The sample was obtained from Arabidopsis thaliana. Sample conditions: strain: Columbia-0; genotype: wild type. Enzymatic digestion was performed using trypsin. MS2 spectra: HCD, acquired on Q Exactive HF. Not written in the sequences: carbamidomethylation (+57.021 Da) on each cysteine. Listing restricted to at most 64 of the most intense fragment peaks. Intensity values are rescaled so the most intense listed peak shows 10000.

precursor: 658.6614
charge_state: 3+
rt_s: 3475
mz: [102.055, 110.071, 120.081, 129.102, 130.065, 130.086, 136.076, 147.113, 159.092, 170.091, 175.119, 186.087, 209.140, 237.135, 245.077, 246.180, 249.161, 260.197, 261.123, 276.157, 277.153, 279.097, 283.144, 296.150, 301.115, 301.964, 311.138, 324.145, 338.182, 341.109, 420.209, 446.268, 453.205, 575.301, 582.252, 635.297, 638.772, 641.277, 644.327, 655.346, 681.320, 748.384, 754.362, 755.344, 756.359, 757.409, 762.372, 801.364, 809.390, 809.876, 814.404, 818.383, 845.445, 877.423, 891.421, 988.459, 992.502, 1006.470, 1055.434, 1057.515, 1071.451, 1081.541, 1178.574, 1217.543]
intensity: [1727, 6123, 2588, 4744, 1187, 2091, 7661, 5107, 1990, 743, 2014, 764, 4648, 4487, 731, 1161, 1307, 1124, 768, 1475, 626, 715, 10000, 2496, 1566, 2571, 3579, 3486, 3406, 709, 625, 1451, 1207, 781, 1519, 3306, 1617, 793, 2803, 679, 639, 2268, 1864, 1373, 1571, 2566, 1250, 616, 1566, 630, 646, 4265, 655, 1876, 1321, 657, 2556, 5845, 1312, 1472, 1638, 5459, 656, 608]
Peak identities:
147.11: y1
260.20: y2
446.27: y4
575.30: y5
818.38: y7
1217.54: y11
644.33: b6
757.41: b7
1057.52: b10
129.10: y1-H2O
130.09: y1-NH3
801.36: y7-NH3
756.36: b14-NH3++
102.06: imm E
Peptide call: KVSEAEIADNVNEEGELK
Match probability: 0.90
Lower-ranked matches: none
Mods: none | Chemical formula: C82H136N22O34 | Error: +1.7 ppm | Bonds covered: 8 of 17 | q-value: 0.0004 | Observed mass: 1972.962 Da | Order not fixed by the main ion series: K1-E6, A8-N10, N12-E13, G15-E16
Probable co-eluting peptide: YFEEISQDTGK, 2+, precursor 658.81. Ions: b2 311.14, y4 420.21, y6 635.30, y7 748.38, y8 877.42, y9 1006.47